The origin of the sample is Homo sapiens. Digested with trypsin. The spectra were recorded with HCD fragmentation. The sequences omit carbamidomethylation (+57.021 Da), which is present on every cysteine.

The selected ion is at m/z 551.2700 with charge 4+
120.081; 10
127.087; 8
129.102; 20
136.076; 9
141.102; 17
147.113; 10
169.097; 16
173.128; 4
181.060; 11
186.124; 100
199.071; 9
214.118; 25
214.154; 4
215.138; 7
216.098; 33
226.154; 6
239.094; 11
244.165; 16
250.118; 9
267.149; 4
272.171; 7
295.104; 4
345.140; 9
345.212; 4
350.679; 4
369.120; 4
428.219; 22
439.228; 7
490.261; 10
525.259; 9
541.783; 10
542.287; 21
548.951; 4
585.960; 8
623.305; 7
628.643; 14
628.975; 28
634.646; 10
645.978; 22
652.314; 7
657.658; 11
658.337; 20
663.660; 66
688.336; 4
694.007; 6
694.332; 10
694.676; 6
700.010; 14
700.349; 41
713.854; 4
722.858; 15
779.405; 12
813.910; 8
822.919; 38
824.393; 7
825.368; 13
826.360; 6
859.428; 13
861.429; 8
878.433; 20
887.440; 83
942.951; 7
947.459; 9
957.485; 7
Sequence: NVSQESLETKEEKPEETPK (strong)
Modifications: none
Intensity explained: 60%
Cleavages seen: 12 of 18
Source protein: Telomere-associated protein RIF1 (RIF1, Q5UIP0)
Location: 1871-1889
Taxon: Homo sapiens
Neutral mass: 2201.051 Da
Labelled peaks:
- y1-18, 129.102
- y1, 147.113
- a2, 186.124
- b2, 214.118
- internal-SQ, 216.098
- y2-18, 226.154
- y2, 244.165
- internal-SQE, 345.140
- y3, 345.212
- y6^2+, 350.679
- y11^3+, 439.228
- y14^3+, 548.951
- b11^2+, 623.305
- y16^3+, 634.646
- y11^2+, 658.337
- y17^3+, 663.660
- y6, 700.349
- y12-18^2+, 713.854
- y12^2+, 722.858
- y13^2+, 779.405
- y14-18^2+, 813.910
- y14^2+, 822.919
- y15-18^2+, 878.433
- y15^2+, 887.440
- y16-17^2+, 942.951
- y8, 957.485